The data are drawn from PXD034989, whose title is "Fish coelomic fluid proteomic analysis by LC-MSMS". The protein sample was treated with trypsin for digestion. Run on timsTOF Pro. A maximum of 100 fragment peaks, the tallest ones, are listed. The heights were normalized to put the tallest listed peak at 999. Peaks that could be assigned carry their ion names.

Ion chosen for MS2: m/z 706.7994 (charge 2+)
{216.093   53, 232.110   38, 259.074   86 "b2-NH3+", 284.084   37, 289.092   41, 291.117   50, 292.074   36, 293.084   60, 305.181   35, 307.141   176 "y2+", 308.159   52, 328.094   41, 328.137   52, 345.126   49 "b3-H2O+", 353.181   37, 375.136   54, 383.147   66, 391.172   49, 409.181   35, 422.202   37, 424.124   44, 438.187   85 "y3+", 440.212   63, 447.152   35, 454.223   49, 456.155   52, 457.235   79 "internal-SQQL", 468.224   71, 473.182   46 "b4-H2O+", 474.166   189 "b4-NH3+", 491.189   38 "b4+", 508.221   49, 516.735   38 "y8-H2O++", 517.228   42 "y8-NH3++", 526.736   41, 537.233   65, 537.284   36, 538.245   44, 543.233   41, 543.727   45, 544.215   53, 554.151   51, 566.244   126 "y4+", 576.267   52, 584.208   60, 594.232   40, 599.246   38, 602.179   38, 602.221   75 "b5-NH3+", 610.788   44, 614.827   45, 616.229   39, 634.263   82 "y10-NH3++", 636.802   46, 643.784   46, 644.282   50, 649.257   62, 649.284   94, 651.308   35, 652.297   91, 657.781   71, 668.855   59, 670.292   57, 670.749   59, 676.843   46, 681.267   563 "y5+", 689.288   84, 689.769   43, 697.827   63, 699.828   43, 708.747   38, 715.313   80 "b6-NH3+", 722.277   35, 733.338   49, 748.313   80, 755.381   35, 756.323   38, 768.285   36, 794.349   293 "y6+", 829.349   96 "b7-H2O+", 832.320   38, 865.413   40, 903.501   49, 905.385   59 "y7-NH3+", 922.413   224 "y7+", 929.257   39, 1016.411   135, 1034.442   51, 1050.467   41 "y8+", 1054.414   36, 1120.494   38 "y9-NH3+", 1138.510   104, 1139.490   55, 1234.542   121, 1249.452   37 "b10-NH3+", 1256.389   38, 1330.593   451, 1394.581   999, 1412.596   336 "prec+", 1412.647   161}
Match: QM[+15.9949]SQQLDQMC[+57.0215]K (confidence 0.99)
Mods: oxidation on M2 and carbamidomethylation on C10
Chemical formula: C54H93N17O21S3
Error: -3.7 ppm
Matched intensity: 35%
Bond coverage: 7 of 10
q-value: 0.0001
Measured neutral mass: 1411.584 Da
Stretches of unproven order: Q1-S3, C10-K11